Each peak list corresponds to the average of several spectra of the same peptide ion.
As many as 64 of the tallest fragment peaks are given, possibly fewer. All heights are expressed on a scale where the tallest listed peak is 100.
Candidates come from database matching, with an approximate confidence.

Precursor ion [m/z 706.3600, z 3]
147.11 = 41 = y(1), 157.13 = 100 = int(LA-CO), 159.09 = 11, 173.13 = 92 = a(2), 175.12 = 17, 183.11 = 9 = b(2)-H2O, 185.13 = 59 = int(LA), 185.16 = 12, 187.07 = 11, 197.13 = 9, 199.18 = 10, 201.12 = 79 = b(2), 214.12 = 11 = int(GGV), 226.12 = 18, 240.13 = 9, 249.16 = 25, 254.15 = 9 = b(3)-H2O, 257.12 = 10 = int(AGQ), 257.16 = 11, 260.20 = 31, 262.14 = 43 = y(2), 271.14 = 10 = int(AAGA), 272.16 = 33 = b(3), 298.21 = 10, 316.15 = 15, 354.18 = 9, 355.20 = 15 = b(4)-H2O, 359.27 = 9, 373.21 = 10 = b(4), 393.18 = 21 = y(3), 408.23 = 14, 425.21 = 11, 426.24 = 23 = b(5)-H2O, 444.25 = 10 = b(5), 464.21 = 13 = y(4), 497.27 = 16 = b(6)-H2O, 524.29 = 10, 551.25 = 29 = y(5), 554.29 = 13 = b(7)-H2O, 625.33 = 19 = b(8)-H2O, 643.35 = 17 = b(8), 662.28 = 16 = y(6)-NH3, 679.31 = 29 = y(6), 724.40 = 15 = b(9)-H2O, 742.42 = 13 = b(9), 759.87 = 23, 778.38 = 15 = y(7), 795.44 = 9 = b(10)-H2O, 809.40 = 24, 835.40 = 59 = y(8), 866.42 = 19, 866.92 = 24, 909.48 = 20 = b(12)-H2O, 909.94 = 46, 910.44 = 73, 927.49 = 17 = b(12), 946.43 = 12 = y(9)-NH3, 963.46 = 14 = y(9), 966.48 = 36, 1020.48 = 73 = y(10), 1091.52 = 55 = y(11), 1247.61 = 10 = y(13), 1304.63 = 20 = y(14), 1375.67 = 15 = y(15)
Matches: {"SLATAAGAVAGGVAGQGVQSAMN(deam)K": "99%"}
Calculated monoisotopic mass: 2116.0583 Da | Bonds covered: 20 of 23 | From protein: Outer membrane lipoprotein SlyB (slyB, P0A905) | Position in protein: 85-108 | Order not shown by the fragments: S1-L2, A6-A8

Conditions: organism=Escherichia coli. For these spectra the fragmentation method was HCD.